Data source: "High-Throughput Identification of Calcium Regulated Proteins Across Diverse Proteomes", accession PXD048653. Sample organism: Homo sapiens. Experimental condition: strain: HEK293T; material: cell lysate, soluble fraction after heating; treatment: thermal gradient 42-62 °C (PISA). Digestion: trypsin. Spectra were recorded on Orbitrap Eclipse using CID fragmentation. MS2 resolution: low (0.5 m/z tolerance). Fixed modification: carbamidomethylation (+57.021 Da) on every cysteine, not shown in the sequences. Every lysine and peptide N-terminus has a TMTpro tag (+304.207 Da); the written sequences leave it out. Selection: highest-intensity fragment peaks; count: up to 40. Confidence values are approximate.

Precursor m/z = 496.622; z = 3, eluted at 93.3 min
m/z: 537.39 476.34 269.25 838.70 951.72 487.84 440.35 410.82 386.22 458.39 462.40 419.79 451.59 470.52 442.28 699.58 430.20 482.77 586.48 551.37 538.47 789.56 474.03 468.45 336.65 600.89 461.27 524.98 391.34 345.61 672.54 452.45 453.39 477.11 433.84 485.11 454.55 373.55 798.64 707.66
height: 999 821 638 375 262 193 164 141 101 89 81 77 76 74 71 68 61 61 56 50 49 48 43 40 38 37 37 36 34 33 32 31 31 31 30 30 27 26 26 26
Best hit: FDLTGIPPAPR
Confidence in the match: 70%
Neutral mass: 1486.844 Da
Assignments:
| m/z | ion |
|---|---|
| 269.25 | y5(2+) |
| 410.82 | b5-H2O(2+) |
| 440.35 | y4 |
| 476.34 | b6(2+) |
| 524.98 | b7(2+) |
| 537.39 | y5 |
| 538.47 | y5 13C |
| 707.66 | y7 |
| 838.70 | b5 |
| 951.72 | b6 |